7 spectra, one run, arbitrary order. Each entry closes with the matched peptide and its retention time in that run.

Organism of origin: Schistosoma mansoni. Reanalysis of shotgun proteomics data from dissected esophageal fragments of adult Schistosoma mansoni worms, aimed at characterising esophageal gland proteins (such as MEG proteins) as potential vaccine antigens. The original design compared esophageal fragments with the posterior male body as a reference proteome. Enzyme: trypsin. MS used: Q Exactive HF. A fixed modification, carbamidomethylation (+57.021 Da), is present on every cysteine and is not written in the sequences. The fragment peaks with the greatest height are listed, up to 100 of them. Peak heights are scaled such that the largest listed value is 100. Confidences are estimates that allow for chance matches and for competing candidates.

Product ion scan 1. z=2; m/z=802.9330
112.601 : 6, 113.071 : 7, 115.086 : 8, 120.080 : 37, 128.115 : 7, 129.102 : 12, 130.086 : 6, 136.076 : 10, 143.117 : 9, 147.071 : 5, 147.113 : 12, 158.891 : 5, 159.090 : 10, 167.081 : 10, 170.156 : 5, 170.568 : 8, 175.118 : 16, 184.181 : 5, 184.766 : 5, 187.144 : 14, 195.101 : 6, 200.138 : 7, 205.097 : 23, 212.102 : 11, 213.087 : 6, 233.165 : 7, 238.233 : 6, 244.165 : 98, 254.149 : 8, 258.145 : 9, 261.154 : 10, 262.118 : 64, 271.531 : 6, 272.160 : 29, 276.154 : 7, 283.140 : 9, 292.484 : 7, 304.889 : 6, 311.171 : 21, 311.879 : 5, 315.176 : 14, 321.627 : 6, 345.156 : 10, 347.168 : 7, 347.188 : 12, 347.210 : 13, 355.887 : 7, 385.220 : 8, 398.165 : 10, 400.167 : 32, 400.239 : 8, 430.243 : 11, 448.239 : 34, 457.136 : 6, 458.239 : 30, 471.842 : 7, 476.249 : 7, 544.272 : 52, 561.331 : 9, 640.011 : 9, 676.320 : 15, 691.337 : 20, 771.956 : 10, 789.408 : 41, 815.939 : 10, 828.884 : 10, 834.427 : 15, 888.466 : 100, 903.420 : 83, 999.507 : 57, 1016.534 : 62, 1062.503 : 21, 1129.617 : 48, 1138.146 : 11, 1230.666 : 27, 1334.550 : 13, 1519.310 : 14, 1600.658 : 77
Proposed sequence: FGGLTIQVNNLTAEK, confident
Annotated peaks:
m/z 120.080: Imm-F
m/z 129.102: y1-H2O
m/z 130.086: y1-NH3
m/z 147.113: y1
m/z 205.097: b2
m/z 254.149: internal-GLT-H2O
m/z 258.145: y2-H2O
m/z 262.118: b3
m/z 272.160: internal-GLT
m/z 276.154: y2
m/z 347.188: y3
m/z 448.239: y4
m/z 458.239: b5-H2O
m/z 476.249: b5
m/z 789.408: y7
m/z 999.507: y9-NH3
m/z 1016.534: y9
m/z 1129.617: y10
m/z 1230.666: y11
Retention time: 58.6 min

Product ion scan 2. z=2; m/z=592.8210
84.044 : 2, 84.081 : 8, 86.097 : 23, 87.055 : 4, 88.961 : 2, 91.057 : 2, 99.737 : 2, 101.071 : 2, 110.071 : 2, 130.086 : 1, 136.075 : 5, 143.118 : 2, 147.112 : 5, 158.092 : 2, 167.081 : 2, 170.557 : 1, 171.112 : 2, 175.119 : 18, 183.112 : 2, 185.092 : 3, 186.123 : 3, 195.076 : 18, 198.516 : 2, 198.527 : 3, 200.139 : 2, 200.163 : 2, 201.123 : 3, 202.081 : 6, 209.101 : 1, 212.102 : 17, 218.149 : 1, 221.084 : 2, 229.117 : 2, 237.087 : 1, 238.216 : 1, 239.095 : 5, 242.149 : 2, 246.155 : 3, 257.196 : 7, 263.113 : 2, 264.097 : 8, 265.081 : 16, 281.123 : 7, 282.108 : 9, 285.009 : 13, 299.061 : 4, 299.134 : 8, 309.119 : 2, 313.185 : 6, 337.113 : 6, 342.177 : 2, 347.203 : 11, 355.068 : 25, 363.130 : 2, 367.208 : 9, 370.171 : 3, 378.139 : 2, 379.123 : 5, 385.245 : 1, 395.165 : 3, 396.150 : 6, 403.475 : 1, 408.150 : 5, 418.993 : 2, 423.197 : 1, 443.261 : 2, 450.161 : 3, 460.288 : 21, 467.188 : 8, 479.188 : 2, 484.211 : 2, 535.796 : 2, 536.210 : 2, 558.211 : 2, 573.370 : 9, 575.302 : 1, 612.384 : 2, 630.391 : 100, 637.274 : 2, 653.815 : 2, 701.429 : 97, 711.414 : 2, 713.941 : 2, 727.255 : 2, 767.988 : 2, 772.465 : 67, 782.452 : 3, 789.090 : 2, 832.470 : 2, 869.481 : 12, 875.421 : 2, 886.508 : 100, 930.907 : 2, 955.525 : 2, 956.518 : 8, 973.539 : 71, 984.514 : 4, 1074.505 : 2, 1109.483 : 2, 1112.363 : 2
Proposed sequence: NPSNAAGLITAR, confident
Annotated peaks:
m/z 86.097: Imm-L/I
m/z 87.055: a1
m/z 143.118: internal-GL-CO
m/z 158.092: y1-NH3
m/z 167.081: internal-PS-H2O
m/z 171.112: internal-GL
m/z 175.119: y1
m/z 185.092: internal-PS
m/z 195.076: b2-NH3
m/z 202.081: internal-SN
m/z 212.102: b2
m/z 242.149: internal-AGL
m/z 246.155: y2
m/z 281.123: b3-H2O
m/z 282.108: b3-NH3
m/z 299.134: b3
m/z 313.185: internal-AAGL
m/z 347.203: y3
m/z 370.171: internal-PSNA
m/z 385.245: internal-GLIT
m/z 395.165: b4-H2O
m/z 396.150: b4-NH3
m/z 443.261: y4-NH3
m/z 460.288: y4
m/z 467.188: b5-NH3
m/z 484.211: b5
m/z 535.796: y11++
m/z 573.370: y5
m/z 612.384: y6-H2O
m/z 630.391: y6
m/z 701.429: y7
m/z 772.465: y8
m/z 869.481: y9-NH3
m/z 886.508: y9
m/z 955.525: y10-H2O
m/z 956.518: y10-NH3
m/z 973.539: y10
Retention time: 36.8 min

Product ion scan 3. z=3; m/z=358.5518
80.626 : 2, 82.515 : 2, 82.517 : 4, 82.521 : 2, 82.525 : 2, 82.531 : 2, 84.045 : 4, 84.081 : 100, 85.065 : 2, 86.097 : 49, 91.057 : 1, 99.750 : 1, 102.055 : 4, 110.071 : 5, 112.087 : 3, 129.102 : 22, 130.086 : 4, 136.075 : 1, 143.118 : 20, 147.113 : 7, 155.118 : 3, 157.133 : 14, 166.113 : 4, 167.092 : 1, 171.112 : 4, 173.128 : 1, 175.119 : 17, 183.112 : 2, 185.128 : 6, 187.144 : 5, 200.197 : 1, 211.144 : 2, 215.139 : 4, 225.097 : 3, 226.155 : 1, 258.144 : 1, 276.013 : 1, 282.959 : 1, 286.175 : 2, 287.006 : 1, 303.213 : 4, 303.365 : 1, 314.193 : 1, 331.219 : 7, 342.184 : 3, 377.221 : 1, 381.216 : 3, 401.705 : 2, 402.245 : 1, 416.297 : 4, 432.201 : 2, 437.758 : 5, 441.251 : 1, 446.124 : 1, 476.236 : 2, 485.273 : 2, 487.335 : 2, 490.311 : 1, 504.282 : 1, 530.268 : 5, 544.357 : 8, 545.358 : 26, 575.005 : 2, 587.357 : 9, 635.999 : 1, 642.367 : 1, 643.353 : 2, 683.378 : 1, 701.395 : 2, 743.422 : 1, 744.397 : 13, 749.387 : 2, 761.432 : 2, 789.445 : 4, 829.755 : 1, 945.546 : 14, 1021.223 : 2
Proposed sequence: KAITLTDRR, confident
Annotated peaks:
m/z 84.081: Imm-K-NH3
m/z 86.097: Imm-L/I
m/z 112.087: Imm-R-NH3
m/z 166.113: y2++
m/z 175.119: y1
m/z 183.112: b2-NH3
m/z 286.175: internal-AIT
m/z 314.193: y2-NH3
m/z 331.219: y2
m/z 381.216: y6++
m/z 437.758: y7++
m/z 530.268: y4-NH3
m/z 642.367: y5-H2O
m/z 643.353: y5-NH3
m/z 743.422: b7
m/z 744.397: y6-NH3
m/z 945.546: y8
Retention time: 21.3 min

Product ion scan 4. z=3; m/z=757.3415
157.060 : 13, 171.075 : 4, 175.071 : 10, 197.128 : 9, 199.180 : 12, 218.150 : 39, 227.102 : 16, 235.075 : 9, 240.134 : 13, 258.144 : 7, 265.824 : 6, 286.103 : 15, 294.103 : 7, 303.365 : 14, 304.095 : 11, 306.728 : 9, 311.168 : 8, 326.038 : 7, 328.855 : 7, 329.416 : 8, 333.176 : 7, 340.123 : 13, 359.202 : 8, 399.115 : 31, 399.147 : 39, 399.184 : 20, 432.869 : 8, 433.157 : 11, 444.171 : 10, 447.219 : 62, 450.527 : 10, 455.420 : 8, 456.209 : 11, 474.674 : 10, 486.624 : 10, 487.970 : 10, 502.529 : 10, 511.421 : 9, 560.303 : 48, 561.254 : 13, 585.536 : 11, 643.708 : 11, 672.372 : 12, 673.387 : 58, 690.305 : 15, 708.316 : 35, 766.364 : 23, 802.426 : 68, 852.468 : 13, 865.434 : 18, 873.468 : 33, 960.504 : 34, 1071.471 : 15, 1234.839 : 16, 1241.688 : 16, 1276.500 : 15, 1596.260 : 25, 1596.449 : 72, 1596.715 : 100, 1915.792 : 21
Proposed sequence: SSEEKFPETDCSAELINDAK, confident
Annotated peaks:
m/z 157.060: b2-H2O
m/z 175.071: b2
m/z 218.150: y2
m/z 286.103: b3-H2O
m/z 333.176: y3
m/z 433.157: b4
m/z 447.219: y4
m/z 560.303: y5
m/z 561.254: b5
m/z 673.387: y6
m/z 690.305: b6-H2O
m/z 708.316: b6
m/z 802.426: y7
m/z 873.468: y8
m/z 960.504: y9
Retention time: 46.3 min

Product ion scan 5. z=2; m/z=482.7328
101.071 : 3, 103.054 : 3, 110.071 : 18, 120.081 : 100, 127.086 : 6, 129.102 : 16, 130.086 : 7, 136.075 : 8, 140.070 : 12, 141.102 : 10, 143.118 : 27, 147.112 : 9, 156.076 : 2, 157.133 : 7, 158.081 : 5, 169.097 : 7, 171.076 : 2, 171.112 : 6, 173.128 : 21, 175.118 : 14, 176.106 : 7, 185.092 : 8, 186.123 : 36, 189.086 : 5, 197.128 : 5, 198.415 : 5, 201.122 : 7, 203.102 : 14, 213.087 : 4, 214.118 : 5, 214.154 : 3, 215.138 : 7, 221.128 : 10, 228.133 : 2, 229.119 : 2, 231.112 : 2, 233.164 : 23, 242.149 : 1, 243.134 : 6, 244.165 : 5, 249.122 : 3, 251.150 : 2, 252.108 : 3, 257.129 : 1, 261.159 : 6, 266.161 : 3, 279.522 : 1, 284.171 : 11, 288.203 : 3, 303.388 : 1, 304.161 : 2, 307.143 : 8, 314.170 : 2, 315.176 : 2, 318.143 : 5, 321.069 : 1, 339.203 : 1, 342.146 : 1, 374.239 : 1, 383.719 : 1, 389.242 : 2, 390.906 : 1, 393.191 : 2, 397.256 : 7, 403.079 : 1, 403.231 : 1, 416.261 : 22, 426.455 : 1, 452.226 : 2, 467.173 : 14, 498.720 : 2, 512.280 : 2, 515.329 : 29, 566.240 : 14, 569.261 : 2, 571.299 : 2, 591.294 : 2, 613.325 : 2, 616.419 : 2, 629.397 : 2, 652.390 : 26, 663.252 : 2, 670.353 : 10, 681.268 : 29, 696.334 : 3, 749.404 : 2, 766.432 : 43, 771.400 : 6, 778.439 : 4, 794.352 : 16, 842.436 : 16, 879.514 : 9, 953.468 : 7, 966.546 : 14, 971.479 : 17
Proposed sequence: GLLDVCCK, confident
Annotated peaks:
m/z 129.102: y1-H2O
m/z 130.086: y1-NH3
m/z 143.118: a2
m/z 147.112: y1
m/z 171.112: b2
m/z 307.143: y2
m/z 467.173: y3
m/z 566.240: y4
m/z 663.252: y5-H2O
m/z 681.268: y5
m/z 794.352: y6
Retention time: 42.5 min

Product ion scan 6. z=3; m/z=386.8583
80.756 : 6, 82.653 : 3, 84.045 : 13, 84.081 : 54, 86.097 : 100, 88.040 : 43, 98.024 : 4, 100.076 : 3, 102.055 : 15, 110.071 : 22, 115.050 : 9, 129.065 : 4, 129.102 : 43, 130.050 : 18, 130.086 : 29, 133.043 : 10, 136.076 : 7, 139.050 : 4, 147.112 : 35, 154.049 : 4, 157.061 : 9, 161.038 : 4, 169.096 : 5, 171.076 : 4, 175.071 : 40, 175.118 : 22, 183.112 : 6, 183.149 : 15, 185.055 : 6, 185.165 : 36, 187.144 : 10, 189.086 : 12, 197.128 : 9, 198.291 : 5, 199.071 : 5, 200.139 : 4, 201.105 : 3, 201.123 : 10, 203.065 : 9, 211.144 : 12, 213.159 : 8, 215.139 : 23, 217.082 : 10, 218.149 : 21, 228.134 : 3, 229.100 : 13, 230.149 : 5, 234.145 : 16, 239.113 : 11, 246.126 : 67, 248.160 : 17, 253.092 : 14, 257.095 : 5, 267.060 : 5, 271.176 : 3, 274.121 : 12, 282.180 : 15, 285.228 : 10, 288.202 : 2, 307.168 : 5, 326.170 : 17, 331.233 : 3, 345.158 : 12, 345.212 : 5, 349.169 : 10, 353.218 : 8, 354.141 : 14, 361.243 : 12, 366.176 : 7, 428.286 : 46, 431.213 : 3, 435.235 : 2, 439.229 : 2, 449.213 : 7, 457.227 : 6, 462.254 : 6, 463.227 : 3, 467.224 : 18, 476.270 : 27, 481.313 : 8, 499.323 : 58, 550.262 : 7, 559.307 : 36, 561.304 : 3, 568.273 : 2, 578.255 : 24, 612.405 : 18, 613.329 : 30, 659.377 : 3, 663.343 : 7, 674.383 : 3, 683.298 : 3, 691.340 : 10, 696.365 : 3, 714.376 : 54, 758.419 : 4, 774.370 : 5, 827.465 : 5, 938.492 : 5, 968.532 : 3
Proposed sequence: DSELTHDLTK, confident
Annotated peaks:
m/z 84.045: Imm-E-H2O
m/z 84.081: Imm-K-NH3
m/z 86.097: Imm-L/I
m/z 88.040: a1
m/z 102.055: Imm-E
m/z 110.071: Imm-H
m/z 129.102: y1-H2O
m/z 130.086: y1-NH3
m/z 147.112: y1
m/z 175.071: a2
m/z 185.055: b2-H2O
m/z 203.065: b2
m/z 230.149: y2-H2O
m/z 248.160: y2
m/z 307.168: y5++
m/z 354.141: internal-THD
m/z 361.243: y3
m/z 366.176: internal-HDL
m/z 431.213: internal-SELT
m/z 467.224: internal-LTHD
m/z 476.270: y4
m/z 613.329: y5
m/z 683.298: b6
m/z 696.365: y6-H2O
m/z 714.376: y6
m/z 827.465: y7
m/z 938.492: y8-H2O
Retention time: 31.3 min

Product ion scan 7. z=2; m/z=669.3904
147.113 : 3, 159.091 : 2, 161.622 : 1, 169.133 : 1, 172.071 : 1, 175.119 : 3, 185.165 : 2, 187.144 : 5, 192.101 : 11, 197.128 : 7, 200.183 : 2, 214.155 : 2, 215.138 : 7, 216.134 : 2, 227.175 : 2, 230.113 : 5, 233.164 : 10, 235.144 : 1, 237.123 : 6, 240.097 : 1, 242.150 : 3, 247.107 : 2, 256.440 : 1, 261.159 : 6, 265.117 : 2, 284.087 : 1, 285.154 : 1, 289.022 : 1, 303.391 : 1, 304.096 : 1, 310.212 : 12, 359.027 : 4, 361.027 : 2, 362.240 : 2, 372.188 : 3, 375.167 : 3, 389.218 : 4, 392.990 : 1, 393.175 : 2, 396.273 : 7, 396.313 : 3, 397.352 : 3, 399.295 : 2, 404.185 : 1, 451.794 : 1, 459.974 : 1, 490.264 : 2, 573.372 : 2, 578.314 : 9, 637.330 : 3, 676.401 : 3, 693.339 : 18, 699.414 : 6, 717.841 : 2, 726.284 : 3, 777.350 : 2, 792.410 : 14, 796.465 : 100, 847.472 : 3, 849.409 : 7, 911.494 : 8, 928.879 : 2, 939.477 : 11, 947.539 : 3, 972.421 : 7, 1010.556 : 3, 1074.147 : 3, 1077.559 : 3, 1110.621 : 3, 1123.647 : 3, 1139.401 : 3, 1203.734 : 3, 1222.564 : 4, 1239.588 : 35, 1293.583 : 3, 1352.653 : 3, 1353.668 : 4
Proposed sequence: LTLVDPPQLVSR, confident
Annotated peaks:
m/z 175.119: y1
m/z 187.144: a2
m/z 197.128: b2-H2O
m/z 215.138: b2
m/z 310.212: b3-H2O
m/z 699.414: y6
m/z 796.465: y7
m/z 911.494: y8
m/z 1010.556: y9
m/z 1123.647: y10
Likely co-fragmented peptide: YTQLFIGNEFVDSESKK (3+), giving y1 147.113, b2 265.117, y3 362.240, b3 393.175, y5 578.314, y6 693.339, y7 792.410, y8 939.477, y11 1239.588
Retention time: 58.1 min